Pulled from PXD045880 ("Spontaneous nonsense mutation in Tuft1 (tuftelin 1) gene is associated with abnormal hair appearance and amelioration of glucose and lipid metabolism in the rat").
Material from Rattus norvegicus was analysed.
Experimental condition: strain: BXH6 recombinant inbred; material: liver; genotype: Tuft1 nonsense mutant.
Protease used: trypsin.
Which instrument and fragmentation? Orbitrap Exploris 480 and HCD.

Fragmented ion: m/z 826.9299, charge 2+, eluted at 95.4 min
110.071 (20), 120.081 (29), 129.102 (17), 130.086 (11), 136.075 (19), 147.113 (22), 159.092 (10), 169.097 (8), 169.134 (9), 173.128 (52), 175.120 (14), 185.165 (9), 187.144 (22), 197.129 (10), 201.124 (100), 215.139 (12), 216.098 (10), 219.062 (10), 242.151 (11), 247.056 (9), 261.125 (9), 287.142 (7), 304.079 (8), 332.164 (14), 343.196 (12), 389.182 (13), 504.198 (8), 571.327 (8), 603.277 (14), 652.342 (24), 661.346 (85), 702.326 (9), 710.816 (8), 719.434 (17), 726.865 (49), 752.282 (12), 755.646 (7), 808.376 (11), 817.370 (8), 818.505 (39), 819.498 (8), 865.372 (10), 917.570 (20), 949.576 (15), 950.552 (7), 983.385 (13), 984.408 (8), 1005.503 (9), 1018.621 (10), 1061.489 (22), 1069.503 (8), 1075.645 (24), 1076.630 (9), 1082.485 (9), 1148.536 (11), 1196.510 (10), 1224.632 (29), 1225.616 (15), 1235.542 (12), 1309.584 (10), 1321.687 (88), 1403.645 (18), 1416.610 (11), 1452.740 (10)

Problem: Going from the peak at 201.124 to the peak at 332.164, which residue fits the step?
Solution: Measured gap 131.040 versus residue mass 131.040: a match to methionine (M).

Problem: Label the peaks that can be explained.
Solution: y1+ at 147.11; y7+ at 719.43; y8+ at 818.51; y9+ at 917.57; y10+ at 1018.62; y11+ at 1075.65; y12+ at 1224.63; y13+ at 1321.69; y13++ at 661.35; y14+ at 1452.74; y14++ at 726.87; b2+ at 201.12; b3+ at 332.16; y1-H2O+ at 129.10; y1-NH3+ at 130.09; y13-H2O++ at 652.34; a2+ at 173.13; internal PC[Methylthio]-CO at 219.06; internal PC[Methylthio] at 247.06; internal PC[Methylthio]G at 304.08; internal PC[Methylthio]GTV at 504.20

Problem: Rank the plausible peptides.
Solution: TVMPC[Methylthio]GTVVTTVTAVK (0.99)

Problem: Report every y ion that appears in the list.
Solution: y1, y7, y8, y9, y10, y11, y12, y13 and y14.

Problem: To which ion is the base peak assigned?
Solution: The peak at m/z 201.124 is the ion b2+, which here means the first 2 residues (TV), charge 1+.